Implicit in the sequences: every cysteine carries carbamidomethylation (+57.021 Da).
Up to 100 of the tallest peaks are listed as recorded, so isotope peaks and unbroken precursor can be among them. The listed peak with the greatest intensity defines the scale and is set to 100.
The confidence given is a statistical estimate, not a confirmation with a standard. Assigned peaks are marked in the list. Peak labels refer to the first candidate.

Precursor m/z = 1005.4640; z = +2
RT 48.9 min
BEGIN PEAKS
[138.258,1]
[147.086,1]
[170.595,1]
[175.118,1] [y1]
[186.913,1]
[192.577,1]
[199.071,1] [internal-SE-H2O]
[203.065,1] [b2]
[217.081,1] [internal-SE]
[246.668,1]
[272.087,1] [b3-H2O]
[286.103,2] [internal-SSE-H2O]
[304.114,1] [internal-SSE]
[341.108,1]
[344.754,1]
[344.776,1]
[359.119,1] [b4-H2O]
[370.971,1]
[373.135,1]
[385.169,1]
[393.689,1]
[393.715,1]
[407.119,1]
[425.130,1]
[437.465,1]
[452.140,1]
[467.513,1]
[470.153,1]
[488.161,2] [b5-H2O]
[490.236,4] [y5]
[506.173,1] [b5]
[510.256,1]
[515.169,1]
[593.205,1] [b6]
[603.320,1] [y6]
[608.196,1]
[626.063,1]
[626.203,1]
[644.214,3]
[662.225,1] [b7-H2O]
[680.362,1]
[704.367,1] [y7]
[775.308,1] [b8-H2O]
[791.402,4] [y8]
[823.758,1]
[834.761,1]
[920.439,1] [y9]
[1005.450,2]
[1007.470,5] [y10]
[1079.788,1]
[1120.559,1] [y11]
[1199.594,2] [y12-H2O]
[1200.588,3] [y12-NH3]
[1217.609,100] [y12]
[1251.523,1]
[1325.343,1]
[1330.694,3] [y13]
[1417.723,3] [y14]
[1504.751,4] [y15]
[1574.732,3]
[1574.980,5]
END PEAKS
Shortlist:
  N(+0.98)SSSESSIPLSESTIGGSNR: good, 85%
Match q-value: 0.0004
Source protein: Putative heat shock protein (G4V8X9)
Residues: 45-64
Taxon: Schistosoma mansoni
Residues the ladder does not order: N1-S2, S3-E5, G16-N19

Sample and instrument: The sample comes from Schistosoma mansoni. Recorded for this sample: material: esophageal fragment of adult worm; time: adult, 45 days after mouse infection. Digestion was done with trypsin. The experiment used Q Exactive HF as its mass spectrometer.